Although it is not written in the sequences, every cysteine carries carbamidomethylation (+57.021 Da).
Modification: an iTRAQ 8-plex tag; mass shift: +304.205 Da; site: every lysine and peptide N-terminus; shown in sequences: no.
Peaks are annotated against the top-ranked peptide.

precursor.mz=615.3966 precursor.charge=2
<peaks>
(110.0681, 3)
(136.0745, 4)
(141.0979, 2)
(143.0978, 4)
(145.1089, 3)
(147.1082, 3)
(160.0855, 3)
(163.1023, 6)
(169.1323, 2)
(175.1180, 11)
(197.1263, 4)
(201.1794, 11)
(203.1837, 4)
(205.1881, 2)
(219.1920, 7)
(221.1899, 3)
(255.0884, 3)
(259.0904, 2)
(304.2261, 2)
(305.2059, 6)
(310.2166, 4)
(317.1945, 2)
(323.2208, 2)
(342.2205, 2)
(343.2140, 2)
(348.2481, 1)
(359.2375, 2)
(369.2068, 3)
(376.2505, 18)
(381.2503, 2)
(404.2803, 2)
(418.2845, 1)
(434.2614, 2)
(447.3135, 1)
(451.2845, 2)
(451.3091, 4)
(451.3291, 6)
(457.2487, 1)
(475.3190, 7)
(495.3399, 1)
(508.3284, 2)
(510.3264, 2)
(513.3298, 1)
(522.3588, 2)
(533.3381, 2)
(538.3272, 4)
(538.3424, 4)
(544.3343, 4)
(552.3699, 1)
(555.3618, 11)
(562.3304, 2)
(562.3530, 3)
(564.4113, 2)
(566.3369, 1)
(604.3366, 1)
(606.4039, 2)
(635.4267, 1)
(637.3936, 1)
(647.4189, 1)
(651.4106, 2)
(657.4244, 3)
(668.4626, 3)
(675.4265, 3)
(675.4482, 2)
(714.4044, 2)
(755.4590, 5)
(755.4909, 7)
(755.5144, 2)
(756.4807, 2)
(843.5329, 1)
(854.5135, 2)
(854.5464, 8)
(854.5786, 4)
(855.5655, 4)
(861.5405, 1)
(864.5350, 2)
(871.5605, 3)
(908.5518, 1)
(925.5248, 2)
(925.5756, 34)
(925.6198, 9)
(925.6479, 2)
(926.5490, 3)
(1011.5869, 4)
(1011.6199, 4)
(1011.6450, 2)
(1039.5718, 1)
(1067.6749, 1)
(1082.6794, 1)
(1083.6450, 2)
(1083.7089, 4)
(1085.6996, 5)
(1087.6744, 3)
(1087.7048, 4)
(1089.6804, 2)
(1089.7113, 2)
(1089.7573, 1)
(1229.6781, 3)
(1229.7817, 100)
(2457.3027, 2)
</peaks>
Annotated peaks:
| m/z | ion |
|---|---|
| 175.1180 | y(1) |
| 359.2375 | y(3) |
| 555.3618 | y(5) |
| 755.4909 | y(7) |
| 854.5464 | y(8) |
| 376.2505 | b(1) |
| 475.3190 | b(2) |
| 562.3530 | b(3) |
| 675.4265 | b(4) |
| 871.5605 | b(6) |
| 538.3272 | y(5)-NH3 |
| 651.4106 | y(6)-NH3 |
| 544.3343 | b(3)-H2O |
| 657.4244 | b(4)-H2O |
| 348.2481 | a(1) |
| 606.4039 | prec-H2O++ |
| 1229.7817 | prec |
First choice: AVSIPVLAR (99%)
PTMs: only the fixed ones; Molecular formula: C49[13C]7H100N15[15N]O14; Monoisotopic mass: 1228.7810 Da; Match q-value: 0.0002; Order not fixed by the main ion series: P5-V6, L7-A8

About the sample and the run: The sample was obtained from Arachis hypogaea. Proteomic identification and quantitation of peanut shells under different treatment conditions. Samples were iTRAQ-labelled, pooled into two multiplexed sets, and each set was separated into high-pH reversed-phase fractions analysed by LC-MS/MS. iTRAQ-labelled peptides pooled, fractionated by high-pH (pH 9.8) reversed-phase HPLC on a Prominence system, fractions analysed on a TripleTOF 5600. Recorded for this sample: run type: fraction series; material: shell; extract: high-pH reversed-phase peptide fraction; itraq channels: mixed treatment conditions. Digestion was done with trypsin. Analysis was carried out on TripleTOF 5600.